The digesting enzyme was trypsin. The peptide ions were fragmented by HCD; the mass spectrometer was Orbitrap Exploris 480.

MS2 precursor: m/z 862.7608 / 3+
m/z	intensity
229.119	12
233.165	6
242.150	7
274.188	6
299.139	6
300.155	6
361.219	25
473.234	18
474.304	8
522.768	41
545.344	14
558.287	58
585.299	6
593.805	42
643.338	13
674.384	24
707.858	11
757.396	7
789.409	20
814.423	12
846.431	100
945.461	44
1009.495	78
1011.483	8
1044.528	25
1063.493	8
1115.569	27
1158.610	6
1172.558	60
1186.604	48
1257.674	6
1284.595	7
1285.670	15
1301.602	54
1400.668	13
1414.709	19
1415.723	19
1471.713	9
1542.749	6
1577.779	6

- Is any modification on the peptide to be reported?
  No modifications to list.

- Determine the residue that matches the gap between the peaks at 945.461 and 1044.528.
  The distance between the peaks is 99.067, which fits the residue mass of valine (V), 99.068.

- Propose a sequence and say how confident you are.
  RPFLQDGMVAAVEYYGDEALSVR
Certainty: 99%
Alternatives: none

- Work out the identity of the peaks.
  internal VE (229.119), internal LQ (242.150), y2 (274.188), internal AVE (300.155), y3 (361.219), b8^2+ (473.234), y4 (474.304), b9^2+ (522.768), y5 (545.344), b10^2+ (558.287), b11^2+ (593.805), b12^2+ (643.338), y6 (674.384), b13^2+ (707.858), b6 (757.396), y7 (789.409), b7 (814.423), y8 (846.431), b8 (945.461), y9 (1009.495), b9 (1044.528), b10 (1115.569), a11 (1158.610), y10 (1172.558), b11 (1186.604), a12 (1257.674), b12 (1285.670), y11 (1301.602), y12 (1400.668), b13 (1414.709), b13 13C (1415.723), y13 (1471.713), y14 (1542.749), b14 (1577.779)

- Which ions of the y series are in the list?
  y2, y3, y4, y5, y6, y7, y8, y9, y10, y11, y12, y13 and y14.